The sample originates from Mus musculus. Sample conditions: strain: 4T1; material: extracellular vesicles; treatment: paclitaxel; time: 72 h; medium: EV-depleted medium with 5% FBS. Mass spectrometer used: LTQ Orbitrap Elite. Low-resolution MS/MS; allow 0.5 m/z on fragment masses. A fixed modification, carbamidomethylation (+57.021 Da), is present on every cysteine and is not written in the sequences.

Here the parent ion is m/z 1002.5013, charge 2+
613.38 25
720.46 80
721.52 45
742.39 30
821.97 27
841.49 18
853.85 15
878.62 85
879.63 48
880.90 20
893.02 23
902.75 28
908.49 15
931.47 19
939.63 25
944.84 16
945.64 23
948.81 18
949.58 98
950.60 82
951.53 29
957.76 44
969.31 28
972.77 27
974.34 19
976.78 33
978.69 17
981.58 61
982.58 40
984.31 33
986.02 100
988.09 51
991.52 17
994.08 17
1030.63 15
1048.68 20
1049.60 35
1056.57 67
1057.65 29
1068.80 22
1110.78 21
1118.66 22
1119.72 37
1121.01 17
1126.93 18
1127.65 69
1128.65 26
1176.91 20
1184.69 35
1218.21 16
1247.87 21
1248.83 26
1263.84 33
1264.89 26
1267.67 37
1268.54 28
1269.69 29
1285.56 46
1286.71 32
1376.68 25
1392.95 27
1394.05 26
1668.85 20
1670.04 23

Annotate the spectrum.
{"720.46": "y6", "878.62": "y8 +GT", "949.58": "y9 +A", "1048.68": "y10 +V", "1176.91": "y11 +Q", "1263.84": "y12 +S", "1392.95": "y13 +E", "1668.85": "y15 +FE", "1030.63": "y10-H2O", "939.63": "b8-NH3", "721.52": "y6 M+1", "879.63": "y8 M+1", "1264.89": "y12 M+1", "1394.05": "y13 M+1", "1670.04": "y15 M+1"}

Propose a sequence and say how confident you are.
[Acetyl]-GHVFEESQVAGTPMFVVK, confident

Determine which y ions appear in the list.
y6, y8, y9, y10, y11, y12, y13 and y15.